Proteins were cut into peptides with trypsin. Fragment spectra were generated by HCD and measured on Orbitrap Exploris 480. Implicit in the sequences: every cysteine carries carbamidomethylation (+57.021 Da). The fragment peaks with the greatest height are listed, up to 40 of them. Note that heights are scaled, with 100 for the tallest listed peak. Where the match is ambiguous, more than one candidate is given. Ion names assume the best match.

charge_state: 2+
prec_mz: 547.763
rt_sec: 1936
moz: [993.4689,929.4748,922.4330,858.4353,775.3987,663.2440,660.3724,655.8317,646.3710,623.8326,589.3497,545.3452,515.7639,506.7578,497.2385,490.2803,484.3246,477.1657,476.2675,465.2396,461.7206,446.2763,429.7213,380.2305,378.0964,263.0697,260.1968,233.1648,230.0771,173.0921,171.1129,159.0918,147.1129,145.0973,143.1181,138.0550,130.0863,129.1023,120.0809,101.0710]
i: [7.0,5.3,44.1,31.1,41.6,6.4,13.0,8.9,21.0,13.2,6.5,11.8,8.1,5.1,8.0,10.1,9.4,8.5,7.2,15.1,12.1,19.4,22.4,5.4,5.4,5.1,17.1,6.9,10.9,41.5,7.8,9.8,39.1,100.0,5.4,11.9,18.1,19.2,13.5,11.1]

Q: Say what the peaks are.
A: 145.0973 (a2); 922.4330 (y7); 775.3987 (y6); 173.0921 (b2); 147.1129 (y1); 858.4353 (y7-64); 429.7213 (y7-64(2+)); 446.2763 (y3); 129.1023 (y1-18); 130.0863 (y1-17); 260.1968 (y2); 465.2396 (y8-64(2+)); 660.3724 (y5); 461.7206 (y7(2+)); 545.3452 (y4); 159.0918 (W immonium); 477.1657 (M[+15.9949]DDV internal); 515.7639 (precursor-64(2+)); 497.2385 (y8(2+)); 993.4689 (y8); 378.0964 (M[+15.9949]DD internal); 929.4748 (y8-64); 263.0697 (M[+15.9949]D internal)

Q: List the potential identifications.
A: {"TAM[+15.9949]DDVWLK": "99%"}

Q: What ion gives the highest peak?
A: The signal at m/z 145.0973 is annotated a2: the first 2 residues (TA), charge 1+, minus CO.

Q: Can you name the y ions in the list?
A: y1, y2, y3, y4, y5, y6, y7 and y8.

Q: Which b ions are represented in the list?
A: b2.

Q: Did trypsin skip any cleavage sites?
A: Zero missed sites.